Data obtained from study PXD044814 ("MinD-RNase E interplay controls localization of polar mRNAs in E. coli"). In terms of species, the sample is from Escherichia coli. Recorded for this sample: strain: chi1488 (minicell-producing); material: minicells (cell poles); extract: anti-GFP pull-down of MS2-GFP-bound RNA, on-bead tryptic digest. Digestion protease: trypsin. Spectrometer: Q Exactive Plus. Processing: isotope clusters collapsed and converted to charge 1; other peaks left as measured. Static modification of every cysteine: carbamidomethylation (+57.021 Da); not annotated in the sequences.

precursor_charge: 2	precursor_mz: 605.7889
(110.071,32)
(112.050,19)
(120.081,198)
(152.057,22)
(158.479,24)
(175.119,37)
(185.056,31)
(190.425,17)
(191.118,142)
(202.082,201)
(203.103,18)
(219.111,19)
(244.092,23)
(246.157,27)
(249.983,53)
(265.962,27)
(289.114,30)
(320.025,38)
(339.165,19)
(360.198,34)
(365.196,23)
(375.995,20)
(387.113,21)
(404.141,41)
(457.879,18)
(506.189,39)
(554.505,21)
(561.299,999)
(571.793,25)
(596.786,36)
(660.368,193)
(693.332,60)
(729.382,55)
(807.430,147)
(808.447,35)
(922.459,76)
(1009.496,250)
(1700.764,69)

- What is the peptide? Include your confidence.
  SNSDFVPSTTR (99%)

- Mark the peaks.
  120.08 (imm. F), 175.12 (y1), 185.06 (b2-NH3), 202.08 (b2), 203.10 (TT internal), 289.11 (b3), 387.11 (b4-NH3), 404.14 (b4), 561.30 (y5), 596.79 (precursor-H2O^2), 660.37 (y6), 807.43 (y7), 922.46 (y8), 1009.50 (y9)

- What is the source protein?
  NADPH-dependent 7-cyano-7-deazaguanine reductase (queF, Q8X6S9), residues 268 to 278.